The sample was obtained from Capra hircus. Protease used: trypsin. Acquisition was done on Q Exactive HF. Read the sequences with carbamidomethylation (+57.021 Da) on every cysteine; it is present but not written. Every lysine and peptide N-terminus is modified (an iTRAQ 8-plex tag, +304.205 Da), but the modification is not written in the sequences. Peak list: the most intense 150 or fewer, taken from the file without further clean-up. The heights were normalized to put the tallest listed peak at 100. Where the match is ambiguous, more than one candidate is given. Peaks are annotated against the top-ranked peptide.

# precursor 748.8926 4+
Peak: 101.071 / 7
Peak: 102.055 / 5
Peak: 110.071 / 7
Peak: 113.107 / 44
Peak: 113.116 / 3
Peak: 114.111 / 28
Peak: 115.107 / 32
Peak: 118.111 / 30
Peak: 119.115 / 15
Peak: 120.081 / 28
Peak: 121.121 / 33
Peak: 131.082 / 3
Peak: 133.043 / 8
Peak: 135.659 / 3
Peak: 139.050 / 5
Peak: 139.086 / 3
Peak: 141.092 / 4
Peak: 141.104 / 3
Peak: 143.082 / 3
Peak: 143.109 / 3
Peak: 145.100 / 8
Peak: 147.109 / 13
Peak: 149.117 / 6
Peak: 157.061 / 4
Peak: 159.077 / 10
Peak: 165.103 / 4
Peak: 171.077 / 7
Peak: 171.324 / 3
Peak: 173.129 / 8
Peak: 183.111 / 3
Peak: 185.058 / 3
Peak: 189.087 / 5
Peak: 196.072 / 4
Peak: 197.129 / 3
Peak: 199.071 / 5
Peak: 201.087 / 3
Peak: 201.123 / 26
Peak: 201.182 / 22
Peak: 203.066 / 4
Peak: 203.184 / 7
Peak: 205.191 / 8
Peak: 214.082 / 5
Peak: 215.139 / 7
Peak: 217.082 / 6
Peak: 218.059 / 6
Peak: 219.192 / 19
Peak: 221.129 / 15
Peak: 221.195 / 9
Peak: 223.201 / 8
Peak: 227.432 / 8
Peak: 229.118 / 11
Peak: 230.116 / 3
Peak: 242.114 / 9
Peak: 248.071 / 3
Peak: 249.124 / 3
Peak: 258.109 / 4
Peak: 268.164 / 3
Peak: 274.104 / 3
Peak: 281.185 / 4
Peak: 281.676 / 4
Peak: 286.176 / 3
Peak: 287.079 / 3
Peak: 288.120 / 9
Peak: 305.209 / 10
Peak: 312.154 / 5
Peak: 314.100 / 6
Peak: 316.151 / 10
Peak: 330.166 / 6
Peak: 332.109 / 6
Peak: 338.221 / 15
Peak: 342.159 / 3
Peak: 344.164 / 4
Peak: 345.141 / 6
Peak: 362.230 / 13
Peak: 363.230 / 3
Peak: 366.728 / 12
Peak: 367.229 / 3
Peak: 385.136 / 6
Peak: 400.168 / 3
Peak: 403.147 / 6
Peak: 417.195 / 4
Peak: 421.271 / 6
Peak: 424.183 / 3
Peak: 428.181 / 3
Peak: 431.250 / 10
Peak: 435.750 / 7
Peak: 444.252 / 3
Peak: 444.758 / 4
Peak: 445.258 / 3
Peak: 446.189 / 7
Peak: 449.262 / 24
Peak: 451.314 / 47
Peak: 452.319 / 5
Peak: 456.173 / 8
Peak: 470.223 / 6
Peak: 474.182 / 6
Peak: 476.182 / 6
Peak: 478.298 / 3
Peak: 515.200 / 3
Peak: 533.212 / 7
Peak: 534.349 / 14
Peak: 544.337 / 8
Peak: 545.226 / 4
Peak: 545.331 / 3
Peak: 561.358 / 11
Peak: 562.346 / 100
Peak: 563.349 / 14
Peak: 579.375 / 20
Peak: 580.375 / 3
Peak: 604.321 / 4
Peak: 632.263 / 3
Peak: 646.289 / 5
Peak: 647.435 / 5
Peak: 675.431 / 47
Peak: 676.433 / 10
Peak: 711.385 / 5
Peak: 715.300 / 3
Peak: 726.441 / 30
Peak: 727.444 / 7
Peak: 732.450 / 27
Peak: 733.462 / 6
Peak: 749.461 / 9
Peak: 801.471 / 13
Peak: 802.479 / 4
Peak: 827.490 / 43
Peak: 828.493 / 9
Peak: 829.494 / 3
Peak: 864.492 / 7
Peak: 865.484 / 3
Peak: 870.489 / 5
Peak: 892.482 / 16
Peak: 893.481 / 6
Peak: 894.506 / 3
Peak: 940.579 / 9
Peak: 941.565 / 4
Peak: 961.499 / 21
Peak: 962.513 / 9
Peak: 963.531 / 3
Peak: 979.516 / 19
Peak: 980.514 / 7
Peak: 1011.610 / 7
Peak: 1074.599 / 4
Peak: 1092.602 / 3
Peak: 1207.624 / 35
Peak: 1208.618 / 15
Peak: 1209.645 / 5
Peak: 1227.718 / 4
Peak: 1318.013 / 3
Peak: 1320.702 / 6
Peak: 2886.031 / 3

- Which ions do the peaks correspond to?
  451.31,y1
579.38,y2
726.44,y3
827.49,y4
940.58,y5
1011.61,y6
362.23,b1
449.26,b2
562.35,b3
675.43,b4
732.45,b5
892.48,b6
979.52,b7
1092.60,b8
1207.62,b9
1320.70,b10
281.68,y2-NH3++
431.25,b2-H2O
544.34,b3-H2O
961.50,b7-H2O
1074.60,b8-H2O
421.27,a2
534.35,a3
647.44,a4
864.49,a6
131.08,int SA-CO
143.08,int AA
159.08,int SA
171.08,int TS-H2O
173.13,int SL-CO
183.11,int SL-H2O
189.09,int TS
197.13,int IT-H2O
199.07,int SE-H2O
201.09,int EA
201.12,int SL
203.07,int DS
215.14,int IT
217.08,int SE
218.06,int GC
221.13,int TF-CO
229.12,int ID
248.07,int CS
249.12,int TF
258.11,int AAD
268.16,int AIT-H2O
274.10,int ADS
286.18,int AIT
288.12,int SEA
312.15,int DIT-H2O
314.10,int DSE-H2O
316.15,int SID
330.17,int DIT
332.11,int DSE
345.14,int SAAD
403.15,int ADSE
417.20,int DITS
476.18,int CSID
101.07,immonium Q
102.06,immonium E
133.04,immonium C(cam)
305.21,intact tag
113.11,reporter ion
113.12,reporter ion
114.11,reporter ion
115.11,reporter ion
118.11,reporter ion
119.12,reporter ion
121.12,reporter ion
363.23,b1 iso1
452.32,y1 iso1
563.35,b3 iso1
580.38,y2 iso1
676.43,b4 iso1
727.44,y3 iso1
828.49,y4 iso1
829.49,y4 iso2
893.48,b6 iso1
980.51,b7 iso1
1208.62,b9 iso1

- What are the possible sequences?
  * GSLLGCSIDITSAADSEAITFQK, confident

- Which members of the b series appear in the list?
  b1, b2, b3, b4, b5, b6, b7, b8, b9 and b10.

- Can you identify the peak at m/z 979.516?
  The peak at m/z 979.516 is the ion b7, which here means the first 7 residues (GSLLGCS), charge 1+.

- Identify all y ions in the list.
  y1, y2, y3, y4, y5 and y6.